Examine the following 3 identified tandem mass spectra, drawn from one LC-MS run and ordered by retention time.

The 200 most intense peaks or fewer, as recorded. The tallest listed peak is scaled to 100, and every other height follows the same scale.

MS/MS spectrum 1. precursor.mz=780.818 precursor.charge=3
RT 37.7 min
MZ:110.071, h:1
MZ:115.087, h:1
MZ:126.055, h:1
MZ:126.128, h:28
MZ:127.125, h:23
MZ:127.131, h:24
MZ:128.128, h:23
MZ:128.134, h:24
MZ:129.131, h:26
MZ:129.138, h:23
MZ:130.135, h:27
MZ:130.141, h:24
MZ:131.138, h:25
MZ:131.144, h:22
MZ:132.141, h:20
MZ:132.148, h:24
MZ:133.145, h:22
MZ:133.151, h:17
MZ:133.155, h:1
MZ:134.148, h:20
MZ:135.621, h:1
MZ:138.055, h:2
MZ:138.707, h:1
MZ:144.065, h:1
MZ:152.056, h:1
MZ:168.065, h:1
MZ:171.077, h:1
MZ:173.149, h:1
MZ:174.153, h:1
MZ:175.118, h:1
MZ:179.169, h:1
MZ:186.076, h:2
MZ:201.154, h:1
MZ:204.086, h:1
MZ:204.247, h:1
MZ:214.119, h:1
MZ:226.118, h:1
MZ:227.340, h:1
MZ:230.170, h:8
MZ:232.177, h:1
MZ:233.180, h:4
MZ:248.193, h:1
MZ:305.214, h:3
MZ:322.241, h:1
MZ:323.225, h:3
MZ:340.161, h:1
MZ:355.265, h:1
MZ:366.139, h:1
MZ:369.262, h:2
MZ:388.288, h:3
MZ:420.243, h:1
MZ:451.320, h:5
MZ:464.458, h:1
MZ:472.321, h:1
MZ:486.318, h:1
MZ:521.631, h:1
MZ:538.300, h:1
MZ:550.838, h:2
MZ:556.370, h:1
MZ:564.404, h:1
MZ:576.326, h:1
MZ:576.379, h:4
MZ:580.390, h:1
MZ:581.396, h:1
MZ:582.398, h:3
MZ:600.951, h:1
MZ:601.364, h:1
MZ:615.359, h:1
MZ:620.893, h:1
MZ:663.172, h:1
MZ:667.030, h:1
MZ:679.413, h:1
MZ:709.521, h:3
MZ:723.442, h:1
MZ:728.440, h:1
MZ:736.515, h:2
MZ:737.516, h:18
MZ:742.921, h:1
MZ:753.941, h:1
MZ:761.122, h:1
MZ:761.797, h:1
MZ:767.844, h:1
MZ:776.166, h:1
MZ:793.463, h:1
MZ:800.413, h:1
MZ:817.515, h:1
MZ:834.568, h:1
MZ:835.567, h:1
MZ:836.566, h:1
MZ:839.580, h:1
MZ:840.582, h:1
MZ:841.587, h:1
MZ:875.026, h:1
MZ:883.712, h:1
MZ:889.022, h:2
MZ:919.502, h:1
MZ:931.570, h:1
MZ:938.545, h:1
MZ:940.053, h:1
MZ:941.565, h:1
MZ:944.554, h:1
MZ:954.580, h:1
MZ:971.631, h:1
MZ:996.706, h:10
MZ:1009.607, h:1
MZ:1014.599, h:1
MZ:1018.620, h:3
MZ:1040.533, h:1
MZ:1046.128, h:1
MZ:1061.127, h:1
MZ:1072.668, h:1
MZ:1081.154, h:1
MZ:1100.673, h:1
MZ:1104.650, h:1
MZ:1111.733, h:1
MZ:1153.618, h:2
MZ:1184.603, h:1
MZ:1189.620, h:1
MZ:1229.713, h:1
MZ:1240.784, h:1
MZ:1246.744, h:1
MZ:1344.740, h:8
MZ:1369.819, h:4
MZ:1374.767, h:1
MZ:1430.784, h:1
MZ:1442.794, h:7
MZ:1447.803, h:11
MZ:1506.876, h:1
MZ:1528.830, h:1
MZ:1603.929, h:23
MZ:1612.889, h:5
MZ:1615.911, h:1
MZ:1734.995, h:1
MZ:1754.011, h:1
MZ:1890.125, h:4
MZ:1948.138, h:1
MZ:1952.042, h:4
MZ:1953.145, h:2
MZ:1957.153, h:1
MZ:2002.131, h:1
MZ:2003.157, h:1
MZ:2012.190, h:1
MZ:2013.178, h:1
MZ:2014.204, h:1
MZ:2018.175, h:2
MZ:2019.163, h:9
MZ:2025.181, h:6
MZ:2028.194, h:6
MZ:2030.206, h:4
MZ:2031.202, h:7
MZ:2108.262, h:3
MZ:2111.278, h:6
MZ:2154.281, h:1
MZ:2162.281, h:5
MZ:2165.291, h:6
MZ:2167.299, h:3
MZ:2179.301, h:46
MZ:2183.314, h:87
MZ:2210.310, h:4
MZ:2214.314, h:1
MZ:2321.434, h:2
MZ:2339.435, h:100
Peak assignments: 451.320 -> y1 +K[TMTpro] | 564.404 -> y2 +L | 996.706 -> y3 +K[TMTpro] | 1111.733 -> y4 +D | 556.370 -> y4(2+) | 1240.784 -> y5 +E | 620.893 -> y5(2+) | 1369.819 -> y6 +E | 1506.876 -> y7 +H | 753.941 -> y7(2+) | 1603.929 -> y8 +P | 737.516 -> b1 +[TMTpro]-K[TMTpro] | 369.262 -> b1(2+) | 834.568 -> b2 +P | 971.631 -> b3 +H | 486.318 -> b3(2+) | 1100.673 -> b4 +E | 550.838 -> b4(2+) | 1229.713 -> b5 +E | 615.359 -> b5(2+) | 1344.740 -> b6 +D | 889.022 -> b7(2+) +K[TMTpro] | 1890.125 -> b8 +L | 793.463 -> y8-H2O(2+) | 709.521 -> a1 | 110.071 -> imm(H) | 305.214 -> whole tag | 126.128 -> reporter | 127.125 -> reporter | 127.131 -> reporter | 128.128 -> reporter | 128.134 -> reporter | 129.131 -> reporter | 129.138 -> reporter | 130.135 -> reporter | 130.141 -> reporter | 131.138 -> reporter | 131.144 -> reporter | 132.141 -> reporter | 132.148 -> reporter | 133.145 -> reporter | 133.151 -> reporter | 133.155 -> reporter | 134.148 -> reporter
Interpretation: [TMTpro]-K[TMTpro]PHEEDK[TMTpro]LK[TMTpro]
Confidence: confident
Organism: Rattus norvegicus | Neutral mass: 2339.432 Da | Residues whose order the peaks leave open: none

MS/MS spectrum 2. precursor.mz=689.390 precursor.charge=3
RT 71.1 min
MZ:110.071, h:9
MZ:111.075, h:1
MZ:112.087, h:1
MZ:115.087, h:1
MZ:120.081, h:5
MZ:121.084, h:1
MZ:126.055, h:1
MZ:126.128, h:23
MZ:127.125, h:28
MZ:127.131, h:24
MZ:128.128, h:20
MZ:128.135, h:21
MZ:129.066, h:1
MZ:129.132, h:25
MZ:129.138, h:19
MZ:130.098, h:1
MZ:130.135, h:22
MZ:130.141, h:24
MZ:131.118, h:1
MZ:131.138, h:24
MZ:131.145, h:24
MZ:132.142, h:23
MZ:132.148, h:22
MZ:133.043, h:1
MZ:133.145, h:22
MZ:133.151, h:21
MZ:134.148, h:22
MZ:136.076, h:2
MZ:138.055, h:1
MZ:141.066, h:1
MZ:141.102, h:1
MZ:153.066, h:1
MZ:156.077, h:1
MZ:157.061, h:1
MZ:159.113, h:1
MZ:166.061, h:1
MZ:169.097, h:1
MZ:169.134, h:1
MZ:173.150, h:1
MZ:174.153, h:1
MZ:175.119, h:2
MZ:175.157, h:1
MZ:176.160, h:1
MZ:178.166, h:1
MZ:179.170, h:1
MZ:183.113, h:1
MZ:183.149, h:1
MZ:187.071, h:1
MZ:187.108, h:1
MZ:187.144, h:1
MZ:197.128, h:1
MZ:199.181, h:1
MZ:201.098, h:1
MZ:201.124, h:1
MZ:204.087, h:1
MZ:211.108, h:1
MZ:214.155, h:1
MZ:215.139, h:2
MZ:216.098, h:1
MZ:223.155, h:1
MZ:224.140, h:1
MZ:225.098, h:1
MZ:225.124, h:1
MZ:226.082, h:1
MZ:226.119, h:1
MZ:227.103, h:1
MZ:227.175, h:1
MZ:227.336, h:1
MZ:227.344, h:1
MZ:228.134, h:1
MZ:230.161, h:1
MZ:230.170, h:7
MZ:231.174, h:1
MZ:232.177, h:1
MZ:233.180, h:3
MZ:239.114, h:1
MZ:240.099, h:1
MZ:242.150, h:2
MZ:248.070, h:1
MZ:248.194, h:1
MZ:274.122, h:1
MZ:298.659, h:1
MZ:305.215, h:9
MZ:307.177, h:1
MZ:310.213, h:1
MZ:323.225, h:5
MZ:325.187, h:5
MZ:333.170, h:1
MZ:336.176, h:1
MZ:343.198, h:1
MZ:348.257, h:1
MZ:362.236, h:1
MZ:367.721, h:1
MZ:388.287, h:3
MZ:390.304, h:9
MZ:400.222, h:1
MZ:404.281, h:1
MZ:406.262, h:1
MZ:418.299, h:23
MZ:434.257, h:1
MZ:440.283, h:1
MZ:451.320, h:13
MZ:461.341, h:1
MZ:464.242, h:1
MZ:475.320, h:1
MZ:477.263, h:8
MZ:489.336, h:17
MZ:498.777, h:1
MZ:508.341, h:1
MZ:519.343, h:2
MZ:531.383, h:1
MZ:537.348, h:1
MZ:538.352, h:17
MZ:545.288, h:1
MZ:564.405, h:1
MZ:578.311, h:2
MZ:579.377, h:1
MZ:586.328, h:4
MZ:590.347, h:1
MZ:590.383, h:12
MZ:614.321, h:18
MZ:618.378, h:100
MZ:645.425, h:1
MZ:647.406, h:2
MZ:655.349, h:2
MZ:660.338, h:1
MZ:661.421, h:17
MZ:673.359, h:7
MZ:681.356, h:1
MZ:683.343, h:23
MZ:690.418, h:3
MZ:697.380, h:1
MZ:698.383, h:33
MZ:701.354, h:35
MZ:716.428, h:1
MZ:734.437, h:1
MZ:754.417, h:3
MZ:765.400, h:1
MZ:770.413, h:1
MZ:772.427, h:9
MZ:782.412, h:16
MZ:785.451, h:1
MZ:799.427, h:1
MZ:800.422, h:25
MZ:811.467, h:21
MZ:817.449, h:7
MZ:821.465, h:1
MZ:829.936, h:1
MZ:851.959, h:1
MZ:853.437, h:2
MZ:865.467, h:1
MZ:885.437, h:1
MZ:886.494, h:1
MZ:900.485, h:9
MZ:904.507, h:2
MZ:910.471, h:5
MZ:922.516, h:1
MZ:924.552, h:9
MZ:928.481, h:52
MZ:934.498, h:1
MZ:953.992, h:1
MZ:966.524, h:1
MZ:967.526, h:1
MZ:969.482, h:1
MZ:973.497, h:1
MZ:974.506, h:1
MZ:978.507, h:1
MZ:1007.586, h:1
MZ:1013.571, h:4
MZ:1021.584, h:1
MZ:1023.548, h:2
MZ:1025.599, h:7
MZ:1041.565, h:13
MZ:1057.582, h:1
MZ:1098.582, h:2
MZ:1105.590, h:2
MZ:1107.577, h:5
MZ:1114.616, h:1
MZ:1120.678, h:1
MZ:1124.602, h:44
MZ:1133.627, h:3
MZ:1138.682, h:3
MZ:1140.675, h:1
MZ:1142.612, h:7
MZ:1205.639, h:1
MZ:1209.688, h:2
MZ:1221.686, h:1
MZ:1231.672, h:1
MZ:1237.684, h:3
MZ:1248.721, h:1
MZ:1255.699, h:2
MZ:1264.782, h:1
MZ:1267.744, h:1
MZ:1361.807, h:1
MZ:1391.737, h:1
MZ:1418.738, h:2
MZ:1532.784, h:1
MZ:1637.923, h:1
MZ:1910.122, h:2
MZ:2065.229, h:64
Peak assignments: 451.320 -> y1 +K[TMTpro] | 538.352 -> y2 +S | 698.383 -> y3 +C[Carbamidomethyl] | 811.467 -> y4 +L | 924.552 -> y5 +L | 1025.599 -> y6 +T | 1138.682 -> y7 +L | 362.236 -> b1 +[TMTpro]-G | 477.263 -> b2 +D | 614.321 -> b3 +H | 701.354 -> b4 +S | 800.422 -> b5 +V | 928.481 -> b6 +Q | 1041.565 -> b7 +L | 1142.612 -> b8 +T | 1255.699 -> b9 +L | 681.356 -> y3-NH3 | 1007.586 -> y6-H2O | 1120.678 -> y7-H2O | 1248.721 -> y8-H2O | 298.659 -> b3-H2O(2+) | 683.343 -> b4-H2O | 782.412 -> b5-H2O | 910.471 -> b6-H2O | 1023.548 -> b7-H2O | 1124.602 -> b8-H2O | 1237.684 -> b9-H2O | 799.427 -> b12-H2O(2+) | 586.328 -> a3 | 673.359 -> a4 | 772.427 -> a5 | 900.485 -> a6 | 1013.571 -> a7 | 1114.616 -> a8 | 159.113 -> int(SV-CO) | 169.097 -> int(SV-H2O) | 187.108 -> int(SV) | 187.144 -> int(LT-CO) | 197.128 -> int(LT-H2O) | 199.181 -> int(LL-CO) | 214.155 -> int(QL-CO) | 215.139 -> int(LT) | 225.098 -> int(HS) | 227.175 -> int(LL) | 228.134 -> int(VQ) | 242.150 -> int(QL) | 248.070 -> int(C[Carbamidomethyl]S) | 274.122 -> int(LC[Carbamidomethyl]) | 325.187 -> int(QLT-H2O) | 343.198 -> int(QLT) | 110.071 -> imm(H) | 133.043 -> imm(C(cam)) | 305.215 -> whole tag | 126.128 -> reporter | 127.125 -> reporter | 127.131 -> reporter | 128.128 -> reporter | 128.135 -> reporter | 129.132 -> reporter | 129.138 -> reporter | 130.135 -> reporter | 130.141 -> reporter | 131.138 -> reporter | 131.145 -> reporter | 132.142 -> reporter | 132.148 -> reporter | 133.145 -> reporter | 133.151 -> reporter | 134.148 -> reporter | 111.075 -> imm(H) iso1
Interpretation: [TMTpro]-GDHSVQLTLLC[Carbamidomethyl]SK[TMTpro]
Confidence: confident
Neutral mass: 2065.148 Da | Residues whose order the peaks leave open: none

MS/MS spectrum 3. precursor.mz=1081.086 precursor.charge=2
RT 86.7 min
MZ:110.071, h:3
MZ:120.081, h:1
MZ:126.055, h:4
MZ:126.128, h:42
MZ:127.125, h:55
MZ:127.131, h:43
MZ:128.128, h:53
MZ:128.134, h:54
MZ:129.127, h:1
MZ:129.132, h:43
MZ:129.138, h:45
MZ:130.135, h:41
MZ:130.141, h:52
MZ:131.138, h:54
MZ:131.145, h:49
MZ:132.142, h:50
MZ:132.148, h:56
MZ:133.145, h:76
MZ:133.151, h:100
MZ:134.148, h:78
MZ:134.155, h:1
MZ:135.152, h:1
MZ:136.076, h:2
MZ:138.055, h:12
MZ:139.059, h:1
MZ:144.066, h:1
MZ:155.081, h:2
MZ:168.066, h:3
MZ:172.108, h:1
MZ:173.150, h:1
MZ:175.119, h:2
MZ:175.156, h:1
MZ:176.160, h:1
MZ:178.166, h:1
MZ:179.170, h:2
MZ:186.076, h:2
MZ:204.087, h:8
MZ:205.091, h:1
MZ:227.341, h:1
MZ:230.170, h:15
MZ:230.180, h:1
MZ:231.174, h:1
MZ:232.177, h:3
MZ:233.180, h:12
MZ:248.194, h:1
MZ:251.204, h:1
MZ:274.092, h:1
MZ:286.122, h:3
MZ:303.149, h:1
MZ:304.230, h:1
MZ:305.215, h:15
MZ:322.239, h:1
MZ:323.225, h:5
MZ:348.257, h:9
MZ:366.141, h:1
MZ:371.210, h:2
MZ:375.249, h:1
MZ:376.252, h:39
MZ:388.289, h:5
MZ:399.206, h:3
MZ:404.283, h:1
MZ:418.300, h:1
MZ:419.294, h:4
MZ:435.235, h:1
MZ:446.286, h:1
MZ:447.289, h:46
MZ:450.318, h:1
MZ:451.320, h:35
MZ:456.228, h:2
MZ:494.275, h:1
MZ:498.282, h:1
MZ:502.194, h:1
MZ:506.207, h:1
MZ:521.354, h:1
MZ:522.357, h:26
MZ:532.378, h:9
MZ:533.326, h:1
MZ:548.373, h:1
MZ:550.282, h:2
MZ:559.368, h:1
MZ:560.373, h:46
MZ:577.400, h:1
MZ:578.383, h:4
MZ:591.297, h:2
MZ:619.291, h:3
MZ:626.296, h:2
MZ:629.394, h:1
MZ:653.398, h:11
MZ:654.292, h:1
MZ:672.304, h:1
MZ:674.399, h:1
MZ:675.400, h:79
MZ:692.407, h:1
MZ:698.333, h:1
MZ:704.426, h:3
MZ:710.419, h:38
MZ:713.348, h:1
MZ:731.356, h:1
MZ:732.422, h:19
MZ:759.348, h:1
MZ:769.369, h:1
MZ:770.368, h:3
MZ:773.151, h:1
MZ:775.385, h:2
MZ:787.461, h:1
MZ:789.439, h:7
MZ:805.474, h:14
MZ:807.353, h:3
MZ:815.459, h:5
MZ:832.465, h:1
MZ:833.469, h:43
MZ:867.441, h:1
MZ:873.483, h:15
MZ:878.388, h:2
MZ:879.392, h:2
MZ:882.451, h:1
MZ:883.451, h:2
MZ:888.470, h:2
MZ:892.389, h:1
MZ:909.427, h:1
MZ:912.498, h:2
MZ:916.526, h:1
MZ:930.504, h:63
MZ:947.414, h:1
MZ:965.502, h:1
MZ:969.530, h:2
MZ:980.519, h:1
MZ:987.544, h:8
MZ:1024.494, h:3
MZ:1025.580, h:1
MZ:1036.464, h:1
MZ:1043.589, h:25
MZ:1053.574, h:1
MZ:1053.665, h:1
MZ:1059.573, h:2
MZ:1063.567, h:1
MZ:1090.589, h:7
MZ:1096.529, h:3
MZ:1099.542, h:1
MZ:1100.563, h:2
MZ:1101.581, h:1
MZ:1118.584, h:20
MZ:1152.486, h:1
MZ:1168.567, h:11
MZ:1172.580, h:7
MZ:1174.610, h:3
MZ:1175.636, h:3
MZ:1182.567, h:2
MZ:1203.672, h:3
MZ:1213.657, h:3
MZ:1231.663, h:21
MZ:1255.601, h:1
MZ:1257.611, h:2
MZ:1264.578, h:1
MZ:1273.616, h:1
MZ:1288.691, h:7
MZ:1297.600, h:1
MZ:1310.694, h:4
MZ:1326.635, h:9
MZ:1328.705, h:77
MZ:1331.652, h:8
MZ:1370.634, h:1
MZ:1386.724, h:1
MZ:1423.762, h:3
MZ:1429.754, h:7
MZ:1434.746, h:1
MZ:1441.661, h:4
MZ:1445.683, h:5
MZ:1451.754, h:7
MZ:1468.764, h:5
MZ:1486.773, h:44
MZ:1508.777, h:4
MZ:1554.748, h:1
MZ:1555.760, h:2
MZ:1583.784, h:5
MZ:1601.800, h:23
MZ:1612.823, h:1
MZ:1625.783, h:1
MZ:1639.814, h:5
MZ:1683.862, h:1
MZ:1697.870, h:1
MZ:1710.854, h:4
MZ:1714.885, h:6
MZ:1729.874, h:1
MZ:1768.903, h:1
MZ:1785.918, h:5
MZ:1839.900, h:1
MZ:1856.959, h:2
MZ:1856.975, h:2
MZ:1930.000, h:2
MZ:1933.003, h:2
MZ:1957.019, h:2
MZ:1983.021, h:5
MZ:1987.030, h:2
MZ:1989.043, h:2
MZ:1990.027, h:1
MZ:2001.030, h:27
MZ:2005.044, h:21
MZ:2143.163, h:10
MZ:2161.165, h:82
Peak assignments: 451.320 -> y1 +K[TMTpro] | 522.357 -> y2 +A | 653.398 -> y3 +M | 710.419 -> y4 +G | 873.483 -> y5 +Y | 1043.589 -> y7 +IG | 1328.705 -> y10 +PGM | 1429.754 -> y11 +T | 1486.773 -> y12 +G | 1601.800 -> y13 +D | 1714.885 -> y14 +L | 1785.918 -> y15 +A | 376.252 -> b1 +[TMTpro]-A | 447.289 -> b2 +A | 560.373 -> b3 +L | 675.400 -> b4 +D | 732.422 -> b5 +G | 833.469 -> b6 +T | 987.544 -> b8 +PG | 1118.584 -> b9 +M | 1231.663 -> b10 +I | 1288.691 -> b11 +G | 1451.754 -> b12 +Y | 1508.777 -> b13 +G | 1639.814 -> b14 +M | 1710.854 -> b15 +A | 692.407 -> y4-H2O | 1468.764 -> y12-H2O | 1583.784 -> y13-H2O | 1697.870 -> y14-NH3 | 1768.903 -> y15-NH3 | 815.459 -> b6-H2O | 969.530 -> b8-H2O | 1213.657 -> b10-H2O | 348.257 -> a1 | 419.294 -> a2 | 532.378 -> a3 | 704.426 -> a5 | 805.474 -> a6 | 1090.589 -> a9 | 1203.672 -> a10 | 1423.762 -> a12 | 2161.165 -> precursor | 155.081 -> int(PG) | 286.122 -> int(PGM) | 399.206 -> int(PGMI) | 456.228 -> int(PGMIG) | 619.291 -> int(PGMIGY) | 136.076 -> imm(Y) | 305.215 -> whole tag | 126.128 -> reporter | 127.125 -> reporter | 127.131 -> reporter | 128.128 -> reporter | 128.134 -> reporter | 129.127 -> reporter | 129.132 -> reporter | 129.138 -> reporter | 130.135 -> reporter | 130.141 -> reporter | 131.138 -> reporter | 131.145 -> reporter | 132.142 -> reporter | 132.148 -> reporter | 133.145 -> reporter | 133.151 -> reporter | 134.148 -> reporter | 134.155 -> reporter | 135.152 -> reporter
Interpretation: [TMTpro]-AALDGTPGMIGYGMAK[TMTpro]
Confidence: confident
Organism: Rattus norvegicus | Neutral mass: 2160.157 Da | Residues whose order the peaks leave open: P7-G8

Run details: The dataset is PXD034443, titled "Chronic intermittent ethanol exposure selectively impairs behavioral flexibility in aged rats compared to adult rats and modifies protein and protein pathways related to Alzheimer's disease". The sample was sourced from Rattus norvegicus. Proteins were digested with trypsin. Run on Q Exactive HF.